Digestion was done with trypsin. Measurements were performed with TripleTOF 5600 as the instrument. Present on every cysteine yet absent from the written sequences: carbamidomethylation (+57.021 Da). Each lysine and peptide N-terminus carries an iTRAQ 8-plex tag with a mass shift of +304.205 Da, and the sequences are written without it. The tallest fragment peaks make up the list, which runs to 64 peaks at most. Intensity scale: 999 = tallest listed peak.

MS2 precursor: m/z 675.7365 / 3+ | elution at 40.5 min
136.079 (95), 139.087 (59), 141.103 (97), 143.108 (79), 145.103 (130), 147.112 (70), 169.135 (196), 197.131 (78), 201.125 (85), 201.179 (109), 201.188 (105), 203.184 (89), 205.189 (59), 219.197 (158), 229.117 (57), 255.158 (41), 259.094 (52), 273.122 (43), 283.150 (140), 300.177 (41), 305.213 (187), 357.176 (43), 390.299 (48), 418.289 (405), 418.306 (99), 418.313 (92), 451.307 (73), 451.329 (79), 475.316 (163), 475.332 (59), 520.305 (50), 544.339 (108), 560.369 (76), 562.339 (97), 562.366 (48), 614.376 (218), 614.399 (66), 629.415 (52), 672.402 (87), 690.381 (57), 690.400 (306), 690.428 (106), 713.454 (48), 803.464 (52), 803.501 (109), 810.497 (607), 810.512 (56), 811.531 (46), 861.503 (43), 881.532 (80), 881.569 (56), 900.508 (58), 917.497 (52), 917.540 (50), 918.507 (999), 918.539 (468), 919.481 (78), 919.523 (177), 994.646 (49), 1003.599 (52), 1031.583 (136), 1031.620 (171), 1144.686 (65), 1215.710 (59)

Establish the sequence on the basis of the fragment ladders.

With m/z 675.7365 and charge 3+, the precursor has a neutral mass of 2024.188 Da.

y series, C-terminal end first, starting from the mass of water plus a proton (19.018):
y2 614.376: +595.358 = a gap that could be K(+304.21) + Y
y3 713.454: +99.078 = V
y4 810.497: +97.043 = P
y5 881.532: +71.035 = A
What remains between the final y ion and the whole peptide (MH+)? 1143.66 = a stretch of undetermined residues

b ladder as read from the N-terminus, with a proton (1.007) as the base:
b1 418.289: +417.282 = L/I with the terminal +304.21
b2 475.316: +57.027 = G
b3 562.339: +87.023 = S
b4 690.400: +128.061 = Q
b5 803.501: +113.101 = L/I
b7 1031.620: +228.119 = a gap that could be D + L/I, or E + V
b8 1144.686: +113.066 = L/I
b9 1215.710: +71.024 = A

Together the steps give LGSQL(228.119 Da)LAPV(595.358 Da), with each open stretch written as its mass. L = Leu or Ile.

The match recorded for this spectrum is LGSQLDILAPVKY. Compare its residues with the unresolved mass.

DI weighs 228.111, for the gap of 228.119.
K[iTRAQ8plex]Y weighs 595.364, for the gap of 595.358.
Peptide mass: 2024.213 Da (calculated).

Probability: 0.99
Peak identities:
614.376	y2 +KY
713.454	y3 +V
810.497	y4 +P
881.532	y5 +A
418.289	b1 +L
475.316	b2 +G
562.339	b3 +S
690.400	b4 +Q
803.501	b5 +L
918.507	b6 +D
1031.620	b7 +I
1144.686	b8 +L
1215.710	b9 +A
544.339	b3-18
672.402	b4-18
900.508	b6-18
390.299	a1
1003.599	a7
229.117	int(LD)
357.176	int(QLD)
136.079	immonium Y